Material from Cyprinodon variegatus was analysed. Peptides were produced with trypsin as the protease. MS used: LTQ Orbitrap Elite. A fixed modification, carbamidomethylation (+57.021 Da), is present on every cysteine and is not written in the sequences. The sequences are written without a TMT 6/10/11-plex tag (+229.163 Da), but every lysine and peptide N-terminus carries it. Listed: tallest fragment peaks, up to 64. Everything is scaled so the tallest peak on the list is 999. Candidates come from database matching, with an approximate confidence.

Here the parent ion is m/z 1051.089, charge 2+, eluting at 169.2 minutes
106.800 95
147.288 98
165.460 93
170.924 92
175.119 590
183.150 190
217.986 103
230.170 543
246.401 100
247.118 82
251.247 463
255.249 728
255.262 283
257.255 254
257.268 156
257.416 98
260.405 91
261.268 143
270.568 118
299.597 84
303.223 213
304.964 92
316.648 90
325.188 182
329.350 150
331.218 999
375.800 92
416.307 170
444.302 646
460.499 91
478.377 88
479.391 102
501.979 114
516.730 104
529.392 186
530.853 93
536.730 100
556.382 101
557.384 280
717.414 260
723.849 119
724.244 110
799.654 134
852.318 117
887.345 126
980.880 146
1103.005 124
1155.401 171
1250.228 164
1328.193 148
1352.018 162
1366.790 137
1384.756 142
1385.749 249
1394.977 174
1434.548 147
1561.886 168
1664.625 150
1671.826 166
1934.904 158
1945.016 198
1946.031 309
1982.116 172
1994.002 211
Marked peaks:
175.119 → y1
230.170 → tag ion
303.223 → a1
325.188 → internal-PIN
331.218 → b1
416.307 → a2
444.302 → b2
529.392 → a3
557.384 → b3
717.414 → b4
1384.756 → y12
Suggested sequence: TLLCPATPINLQFLDR
Estimated confidence: 0.90
Chemical formula: C92[13C]4H158N23[15N]O26S | Calculated monoisotopic mass: 2100.1604 Da | Bonds covered: 5 of 15 | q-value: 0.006 | Order taken from the database: P5-D15